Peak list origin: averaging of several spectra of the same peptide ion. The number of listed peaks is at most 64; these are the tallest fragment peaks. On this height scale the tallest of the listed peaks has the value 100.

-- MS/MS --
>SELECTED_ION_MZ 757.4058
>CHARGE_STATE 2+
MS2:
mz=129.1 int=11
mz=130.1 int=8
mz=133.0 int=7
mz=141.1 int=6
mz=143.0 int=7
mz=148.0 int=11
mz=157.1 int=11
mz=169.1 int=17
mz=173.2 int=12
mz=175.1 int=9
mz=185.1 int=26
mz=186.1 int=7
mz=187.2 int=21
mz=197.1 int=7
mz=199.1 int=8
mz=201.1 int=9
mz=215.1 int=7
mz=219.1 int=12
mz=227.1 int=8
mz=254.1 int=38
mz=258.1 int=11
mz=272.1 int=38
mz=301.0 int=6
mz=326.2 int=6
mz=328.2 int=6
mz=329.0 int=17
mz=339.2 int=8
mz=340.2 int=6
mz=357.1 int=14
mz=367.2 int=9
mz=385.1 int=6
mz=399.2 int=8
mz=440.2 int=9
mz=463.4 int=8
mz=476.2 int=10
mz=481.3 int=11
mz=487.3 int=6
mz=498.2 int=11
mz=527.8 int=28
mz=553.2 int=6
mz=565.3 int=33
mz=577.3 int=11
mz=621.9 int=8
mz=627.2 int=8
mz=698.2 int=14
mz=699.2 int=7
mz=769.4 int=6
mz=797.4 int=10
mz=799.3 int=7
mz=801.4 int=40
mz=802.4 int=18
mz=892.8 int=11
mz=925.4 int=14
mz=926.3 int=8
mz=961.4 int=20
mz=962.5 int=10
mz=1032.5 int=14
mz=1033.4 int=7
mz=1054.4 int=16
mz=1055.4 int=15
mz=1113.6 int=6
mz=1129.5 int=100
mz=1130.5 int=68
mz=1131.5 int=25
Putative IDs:
- LASLPAC[Carbamidomethyl]PVETSLR (firm, 99%)
Modifications: carbamidomethylation on C7
Molecular formula: C65H112N18O21S
Share of listed intensity explained: 53%
Assigned peaks:
m/z 157.1: a(2)
m/z 175.1: y(1)
m/z 185.1: b(2)
m/z 254.1: b(3)-18
m/z 272.1: b(3)
m/z 357.1: y(3)-18 or a(4)
m/z 367.2: b(4)-18
m/z 385.1: b(4)
m/z 476.2: y(4)
m/z 481.3: y(8)(2+)
m/z 553.2: b(6)
m/z 565.3: y(10)(2+)
m/z 621.9: y(11)(2+)
m/z 801.4: y(7)
m/z 802.4: y(7) isotope
m/z 961.4: y(8)
m/z 962.5: y(8) isotope
m/z 1032.5: y(9)
m/z 1033.4: y(9) isotope
m/z 1129.5: y(10)
m/z 1130.5: y(10) isotope

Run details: Material from Zea mays was analysed. The fragmentation method was HCD. Fragment m/z values are accurate only to about 0.5.